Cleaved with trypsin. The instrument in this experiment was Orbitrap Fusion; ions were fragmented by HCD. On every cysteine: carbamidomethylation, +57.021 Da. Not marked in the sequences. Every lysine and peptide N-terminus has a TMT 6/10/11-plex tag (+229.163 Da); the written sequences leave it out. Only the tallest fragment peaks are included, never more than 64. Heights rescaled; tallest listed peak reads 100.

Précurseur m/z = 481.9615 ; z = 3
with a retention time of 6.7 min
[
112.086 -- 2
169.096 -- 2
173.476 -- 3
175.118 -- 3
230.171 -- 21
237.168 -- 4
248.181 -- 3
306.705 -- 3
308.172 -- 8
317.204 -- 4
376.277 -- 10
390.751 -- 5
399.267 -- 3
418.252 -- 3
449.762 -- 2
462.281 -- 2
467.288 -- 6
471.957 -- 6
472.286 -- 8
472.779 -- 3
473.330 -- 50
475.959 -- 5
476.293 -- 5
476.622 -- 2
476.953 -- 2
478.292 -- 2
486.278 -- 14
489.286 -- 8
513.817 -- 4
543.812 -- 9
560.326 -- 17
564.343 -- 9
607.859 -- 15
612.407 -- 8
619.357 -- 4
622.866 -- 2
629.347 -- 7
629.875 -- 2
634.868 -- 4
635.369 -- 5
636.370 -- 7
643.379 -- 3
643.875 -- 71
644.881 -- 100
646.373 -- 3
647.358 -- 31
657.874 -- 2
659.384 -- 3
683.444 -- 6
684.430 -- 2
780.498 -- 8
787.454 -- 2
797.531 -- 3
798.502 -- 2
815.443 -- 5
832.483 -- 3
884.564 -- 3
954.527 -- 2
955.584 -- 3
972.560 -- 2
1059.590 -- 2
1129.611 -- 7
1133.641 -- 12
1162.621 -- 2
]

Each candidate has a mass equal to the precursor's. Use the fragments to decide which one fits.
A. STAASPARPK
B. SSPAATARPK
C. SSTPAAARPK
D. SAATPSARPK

A, that is, STAASPARPK.

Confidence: 0.99
What each peak is: 112.086 [imm R-NH3], 230.171 [tag ion], 237.168 [y2++], 306.705 [y3-NH3++], 317.204 [b1+], 376.277 [y1+], 390.751 [y5-NH3++], 399.267 [y5++], 418.252 [b2+], 473.330 [y2+], 475.959 [precursor-H2O+++], 476.293 [precursor-NH3+++], 478.292 [y7++], 486.278 [b8++], 489.286 [b3+], 513.817 [y8++], 560.326 [b4+], 564.343 [y9++], 612.407 [y3-NH3+], 629.347 [b5-H2O+], 647.358 [b5+], 683.444 [y4-NH3+], 780.498 [y5-NH3+], 787.454 [a7+], 797.531 [y5+], 815.443 [b7+], 884.564 [y6+], 954.527 [b8-NH3+], 955.584 [y7+]